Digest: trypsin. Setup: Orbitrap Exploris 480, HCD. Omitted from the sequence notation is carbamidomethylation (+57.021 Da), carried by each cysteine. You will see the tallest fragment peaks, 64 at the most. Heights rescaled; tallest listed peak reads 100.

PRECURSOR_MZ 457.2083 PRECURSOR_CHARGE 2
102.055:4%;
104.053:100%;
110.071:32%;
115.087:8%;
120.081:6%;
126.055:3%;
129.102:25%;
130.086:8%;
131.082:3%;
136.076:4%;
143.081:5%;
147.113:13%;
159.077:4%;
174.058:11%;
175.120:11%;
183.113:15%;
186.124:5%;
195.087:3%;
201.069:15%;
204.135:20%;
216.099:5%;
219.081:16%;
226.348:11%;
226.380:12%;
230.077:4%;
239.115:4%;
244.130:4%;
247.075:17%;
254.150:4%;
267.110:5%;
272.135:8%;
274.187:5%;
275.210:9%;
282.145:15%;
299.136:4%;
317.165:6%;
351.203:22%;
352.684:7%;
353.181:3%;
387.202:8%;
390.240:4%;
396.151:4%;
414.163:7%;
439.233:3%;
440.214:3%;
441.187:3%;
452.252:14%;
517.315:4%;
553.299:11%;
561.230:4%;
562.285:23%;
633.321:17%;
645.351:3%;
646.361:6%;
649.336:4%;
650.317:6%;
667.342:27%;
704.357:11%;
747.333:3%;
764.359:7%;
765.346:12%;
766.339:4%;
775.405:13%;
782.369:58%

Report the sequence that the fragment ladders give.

With a charge of 2+, the precursor at m/z 457.2083 amounts to 912.402 Da as a neutral molecule.

Starting from water plus a proton (19.018), the y series reads from the C-terminus:
y1 147.113: +128.095 = K
y2 204.135: +57.022 = G
y3 351.203: +147.068 = F
y4 452.252: +101.049 = T
y5 553.299: +101.047 = T
y6 667.342: +114.043 = N
y7 782.369: +115.027 = D
Step from the last y ion to MH+: 131.04 = M

The peptide MDNTTFGK is the match, with a theoretical mass of 912.401 Da.

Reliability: 99%
Peak identities: 104.053 is Imm-M, 782.369 is y7, 667.342 is y6, 129.102 is y1-H2O, 351.203 is y3, 204.135 is y2, 247.075 is b2, 219.081 is a2, 452.252 is y4, 147.113 is y1, 765.346 is y7-NH3, 553.299 is y5, 130.086 is y1-NH3, 764.359 is y7-H2O, 650.317 is y6-NH3, 120.081 is Imm-F, 216.099 is NT internal, 186.124 is y2-H2O, 230.077 is DN internal, 649.336 is y6-H2O